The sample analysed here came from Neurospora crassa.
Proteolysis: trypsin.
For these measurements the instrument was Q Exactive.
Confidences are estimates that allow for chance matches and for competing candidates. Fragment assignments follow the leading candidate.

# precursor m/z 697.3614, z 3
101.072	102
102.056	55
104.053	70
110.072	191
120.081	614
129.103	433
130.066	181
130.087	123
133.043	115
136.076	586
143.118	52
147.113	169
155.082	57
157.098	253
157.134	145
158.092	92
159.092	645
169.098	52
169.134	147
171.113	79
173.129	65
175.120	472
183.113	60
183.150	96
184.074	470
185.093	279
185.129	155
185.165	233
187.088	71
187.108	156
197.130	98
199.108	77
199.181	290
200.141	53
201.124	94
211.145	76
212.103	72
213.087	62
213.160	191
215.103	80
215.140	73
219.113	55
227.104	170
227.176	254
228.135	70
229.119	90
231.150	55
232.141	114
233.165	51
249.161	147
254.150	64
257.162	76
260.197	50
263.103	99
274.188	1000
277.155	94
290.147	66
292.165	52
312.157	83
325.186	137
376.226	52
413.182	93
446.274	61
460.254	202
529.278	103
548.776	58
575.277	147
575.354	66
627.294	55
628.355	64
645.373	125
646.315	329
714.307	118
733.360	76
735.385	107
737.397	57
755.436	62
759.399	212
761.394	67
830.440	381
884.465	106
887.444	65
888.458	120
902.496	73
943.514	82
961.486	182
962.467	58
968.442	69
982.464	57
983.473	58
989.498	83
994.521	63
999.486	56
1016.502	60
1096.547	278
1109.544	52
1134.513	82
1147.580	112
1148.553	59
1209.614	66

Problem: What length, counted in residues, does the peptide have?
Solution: 18 residues in total.

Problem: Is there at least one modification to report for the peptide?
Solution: Yes, the peptide is modified: carbamidomethylation on C6.

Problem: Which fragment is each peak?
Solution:
| m/z | ion |
|---|---|
| 175.120 | y1 |
| 274.188 | y2 |
| 460.254 | y4 |
| 575.277 | y5 |
| 646.315 | y6 |
| 759.399 | y7 |
| 830.440 | y8 |
| 943.514 | y9 |
| 292.165 | b2 |
| 575.354 | b5 |
| 735.385 | b6 |
| 961.486 | b8 |
| 1147.580 | b9 |
| 158.092 | y1-NH3 |
| 257.162 | y2-NH3 |
| 413.182 | internal PEW |
| 102.056 | Imm-E |
| 133.043 | Imm-C(cam) |
| 136.076 | Imm-Y |
| 159.092 | Imm-W |

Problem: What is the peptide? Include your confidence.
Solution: KYLGLC(+57.02)PEWIALADADVR
Conf.: 99%
Close rivals: none

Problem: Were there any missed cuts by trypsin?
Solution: Uncut after K1; total 1.

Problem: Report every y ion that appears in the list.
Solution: y1, y2, y4, y5, y6, y7, y8 and y9.